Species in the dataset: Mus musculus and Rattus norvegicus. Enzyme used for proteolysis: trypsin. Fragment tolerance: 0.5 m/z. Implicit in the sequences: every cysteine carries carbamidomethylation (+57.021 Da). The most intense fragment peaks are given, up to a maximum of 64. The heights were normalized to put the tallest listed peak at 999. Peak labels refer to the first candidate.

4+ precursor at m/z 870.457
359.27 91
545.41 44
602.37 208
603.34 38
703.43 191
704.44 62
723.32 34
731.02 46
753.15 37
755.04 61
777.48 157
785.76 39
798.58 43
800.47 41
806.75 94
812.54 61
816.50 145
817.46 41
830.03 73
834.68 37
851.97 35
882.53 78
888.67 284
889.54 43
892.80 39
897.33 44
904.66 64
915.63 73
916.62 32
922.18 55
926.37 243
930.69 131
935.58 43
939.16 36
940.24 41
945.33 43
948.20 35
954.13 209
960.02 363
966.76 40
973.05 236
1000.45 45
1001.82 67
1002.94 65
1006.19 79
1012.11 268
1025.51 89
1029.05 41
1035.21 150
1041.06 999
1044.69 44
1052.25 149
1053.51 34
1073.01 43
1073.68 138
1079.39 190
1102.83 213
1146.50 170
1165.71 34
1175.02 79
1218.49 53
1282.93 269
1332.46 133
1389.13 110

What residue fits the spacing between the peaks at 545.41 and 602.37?
The difference is 56.96, which corresponds to glycine (G), residue mass 57.02.

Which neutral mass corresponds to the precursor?
From (m/z − 1.00728) × 4 we get 3477.799 Da.

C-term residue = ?
Lysine, written K.

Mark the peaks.
y3 = 359.27, y5 = 545.41, y6 = 602.37, y7 = 703.43, y8 = 816.50, y9 = 915.63, y10 = 1044.69, y18^2 = 945.33, b17^2 = 930.69, b19^2 = 1052.25, b20^2 = 1102.83, b21^2 = 1146.50, b24^2 = 1282.93, b25^2 = 1332.46, b26^2 = 1389.13, b26^3 = 926.37, b27^3 = 960.02, b29^3 = 1012.11, b30^3 = 1041.06, b31^3 = 1079.39, y8-H2O = 798.58, y17^2 or b25^3 = 888.67, y6 isotope = 603.34, y7 isotope = 704.44, y8 isotope = 817.46, y9 isotope = 916.62

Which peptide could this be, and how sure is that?
VQVDAHGNILLSTLEIRNETSGSEVLTGVSDPK (prob. 99%)

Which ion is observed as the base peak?
m/z: 1041.06 | Ion: b30^3 | Description: the first 30 residues (VQVDAHGNILLSTLEIRNETSGSEVLTGVS), charge 3+

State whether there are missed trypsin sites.
The chain stayed uncut after R17, which makes 1.

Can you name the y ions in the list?
y3, y5, y6, y7, y8, y9, y10 and y18.